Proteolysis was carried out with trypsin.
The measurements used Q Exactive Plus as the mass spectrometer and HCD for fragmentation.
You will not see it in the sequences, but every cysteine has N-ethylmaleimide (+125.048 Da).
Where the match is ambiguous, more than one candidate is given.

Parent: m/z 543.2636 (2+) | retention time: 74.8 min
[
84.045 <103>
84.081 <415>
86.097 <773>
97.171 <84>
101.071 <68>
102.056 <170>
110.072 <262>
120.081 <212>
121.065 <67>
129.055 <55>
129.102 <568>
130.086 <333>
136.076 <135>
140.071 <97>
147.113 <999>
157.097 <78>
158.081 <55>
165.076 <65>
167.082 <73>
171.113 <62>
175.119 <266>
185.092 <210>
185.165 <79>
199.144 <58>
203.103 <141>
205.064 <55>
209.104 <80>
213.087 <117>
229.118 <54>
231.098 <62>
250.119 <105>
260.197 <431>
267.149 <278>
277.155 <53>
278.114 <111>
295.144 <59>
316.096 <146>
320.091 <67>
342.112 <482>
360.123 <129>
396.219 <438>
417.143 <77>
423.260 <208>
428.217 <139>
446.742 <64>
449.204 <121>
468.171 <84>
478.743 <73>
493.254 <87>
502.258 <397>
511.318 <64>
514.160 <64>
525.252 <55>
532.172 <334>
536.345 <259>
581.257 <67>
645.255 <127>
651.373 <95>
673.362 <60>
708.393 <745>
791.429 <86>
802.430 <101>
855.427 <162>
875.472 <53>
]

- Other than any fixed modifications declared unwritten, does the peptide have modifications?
  Yes, modified as follows: oxidation on M3.

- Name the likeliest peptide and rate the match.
  ETM[Oxidation]GDLYIK
Confidence in the match: 0.99

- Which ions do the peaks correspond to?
  Imm-E-18: 84.045
Imm-K-17: 84.081
Imm-L/I: 86.097
a1: 102.056
y1-18: 129.102
y1-17: 130.086
Imm-Y: 136.076
y1: 147.113
a2: 203.103
int(M[Oxidation]G): 205.064
b2-18: 213.087
int(DL): 229.118
b2: 231.098
y2: 260.197
int(LY): 277.155
int(M[Oxidation]GD): 320.091
b3-18: 360.123
y7-64(2+): 396.219
b4-18: 417.143
y3: 423.260
y7(2+): 428.217
y8-64(2+): 446.742
int(GDLY): 449.204
y8(2+): 478.743
b5-18: 532.172
y4: 536.345
b6-18: 645.255
y5: 651.373
y6: 708.393
y7-64: 791.429
y7: 855.427